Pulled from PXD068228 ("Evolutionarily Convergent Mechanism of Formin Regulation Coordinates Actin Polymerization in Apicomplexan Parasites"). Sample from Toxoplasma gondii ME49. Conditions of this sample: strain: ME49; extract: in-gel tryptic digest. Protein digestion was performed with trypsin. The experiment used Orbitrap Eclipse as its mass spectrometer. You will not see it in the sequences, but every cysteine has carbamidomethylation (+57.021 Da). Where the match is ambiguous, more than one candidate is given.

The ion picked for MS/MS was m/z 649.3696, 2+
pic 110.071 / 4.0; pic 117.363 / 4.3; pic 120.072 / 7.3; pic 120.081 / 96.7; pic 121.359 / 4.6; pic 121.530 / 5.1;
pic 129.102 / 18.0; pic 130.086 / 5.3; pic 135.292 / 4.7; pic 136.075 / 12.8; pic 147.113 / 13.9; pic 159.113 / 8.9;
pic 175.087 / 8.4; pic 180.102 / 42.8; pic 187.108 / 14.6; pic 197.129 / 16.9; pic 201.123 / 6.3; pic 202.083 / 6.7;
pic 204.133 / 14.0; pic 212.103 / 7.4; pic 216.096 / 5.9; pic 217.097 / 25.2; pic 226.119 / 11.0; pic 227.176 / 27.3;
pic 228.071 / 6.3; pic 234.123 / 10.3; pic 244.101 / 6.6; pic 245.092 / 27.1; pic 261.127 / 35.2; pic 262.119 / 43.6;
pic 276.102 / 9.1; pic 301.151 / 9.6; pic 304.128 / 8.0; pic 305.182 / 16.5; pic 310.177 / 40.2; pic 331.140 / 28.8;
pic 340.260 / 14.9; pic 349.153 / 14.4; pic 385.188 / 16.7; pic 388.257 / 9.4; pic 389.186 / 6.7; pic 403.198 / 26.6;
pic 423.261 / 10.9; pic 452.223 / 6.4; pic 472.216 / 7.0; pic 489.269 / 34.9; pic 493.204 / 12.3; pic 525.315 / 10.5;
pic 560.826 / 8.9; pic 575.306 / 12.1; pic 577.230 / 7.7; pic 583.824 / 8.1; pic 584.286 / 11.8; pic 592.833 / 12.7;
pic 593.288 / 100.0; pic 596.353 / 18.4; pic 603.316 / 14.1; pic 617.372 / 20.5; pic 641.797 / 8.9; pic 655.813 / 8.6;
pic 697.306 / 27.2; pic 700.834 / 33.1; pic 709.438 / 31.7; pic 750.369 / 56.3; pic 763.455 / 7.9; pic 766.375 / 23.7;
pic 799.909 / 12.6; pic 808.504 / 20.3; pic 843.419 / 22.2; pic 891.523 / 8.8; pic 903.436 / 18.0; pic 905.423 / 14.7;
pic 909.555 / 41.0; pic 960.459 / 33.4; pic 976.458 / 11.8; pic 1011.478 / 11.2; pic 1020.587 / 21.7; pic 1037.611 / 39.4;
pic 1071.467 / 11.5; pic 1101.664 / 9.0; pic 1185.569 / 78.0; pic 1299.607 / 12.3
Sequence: IM[+15.9949]QTVLAHLQK
Posterior probability: 0.99
Also possible: none found
Chemical formula: C57H100N16O16S
Monoisotopic mass: 1296.7224 Da
Mass error: +1.7 ppm
Intensity explained: 22%
Bonds covered: 9 of 10
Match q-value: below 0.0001
Source protein: Uncharacterized protein (TGME49_309600, A0A125YR84)
Position in protein: 603-613
Taxon: Toxoplasma gondii
Observed mass: 1296.725 Da
Peak labels: 110.071: imm. H, 129.102: y1-H2O, 130.086: y1-NH3, 147.113: y1, 197.129: b2-CH4SO, 261.127: b2, 388.257: y3, 389.186: b3, 525.315: y4, 560.826: y10-CH4SO++, 583.824: y10-H2O++, 592.833: y10++, 596.353: y5, 617.372: p-CH4SO++, 709.438: y6, 808.504: y7, 909.555: y8, 1020.587: y9-NH3, 1037.611: y9